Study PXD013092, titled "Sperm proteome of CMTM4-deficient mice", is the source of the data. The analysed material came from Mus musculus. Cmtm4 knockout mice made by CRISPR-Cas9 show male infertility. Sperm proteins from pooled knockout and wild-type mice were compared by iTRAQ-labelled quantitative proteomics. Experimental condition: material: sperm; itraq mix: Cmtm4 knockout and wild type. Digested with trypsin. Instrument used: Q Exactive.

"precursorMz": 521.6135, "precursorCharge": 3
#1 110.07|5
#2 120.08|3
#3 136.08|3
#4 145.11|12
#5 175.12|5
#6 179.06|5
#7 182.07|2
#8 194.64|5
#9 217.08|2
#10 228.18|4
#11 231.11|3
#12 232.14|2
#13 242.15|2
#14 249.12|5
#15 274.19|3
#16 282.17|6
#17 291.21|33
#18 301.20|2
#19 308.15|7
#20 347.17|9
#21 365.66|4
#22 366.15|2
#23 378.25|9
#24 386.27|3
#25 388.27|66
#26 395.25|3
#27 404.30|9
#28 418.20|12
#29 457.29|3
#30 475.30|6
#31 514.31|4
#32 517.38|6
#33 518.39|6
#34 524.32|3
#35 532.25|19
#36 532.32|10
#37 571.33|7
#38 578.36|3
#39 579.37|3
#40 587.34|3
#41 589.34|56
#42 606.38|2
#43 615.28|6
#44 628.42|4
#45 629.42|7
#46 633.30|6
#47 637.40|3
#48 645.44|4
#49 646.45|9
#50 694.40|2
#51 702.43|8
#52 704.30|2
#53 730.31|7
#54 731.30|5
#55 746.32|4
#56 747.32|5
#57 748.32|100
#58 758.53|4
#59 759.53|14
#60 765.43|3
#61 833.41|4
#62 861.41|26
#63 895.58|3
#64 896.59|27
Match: (itraq4)-SDANTDLIGGSPK(itraq4)
P(correct): 0.99
Mods: an iTRAQ 4-plex tag on the N-terminus and an iTRAQ 4-plex tag on K13 | Monoisotopic mass: 1561.8191 Da | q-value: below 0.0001 | Protein match: Monocarboxylate transporter 1 (Slc16a1, P53986) | Location: 220-232 | Order not shown by the fragments: none
Labelled peaks: y1 291.21, y2 388.27, y2++ 194.64, y3 475.30, y4 532.32, y5 589.34, y6 702.43, b1 232.14, b2 347.17, b3 418.20, b4 532.25, b5 633.30, b6 748.32, b7 861.41, y1-NH3 274.19, y3-H2O 457.29, y4-H2O 514.31, y5-H2O 571.33, b5-H2O 615.28, b6-H2O 730.31, b6-NH3 731.30, a7 833.41, int(TD) 217.08, tag ion 145.11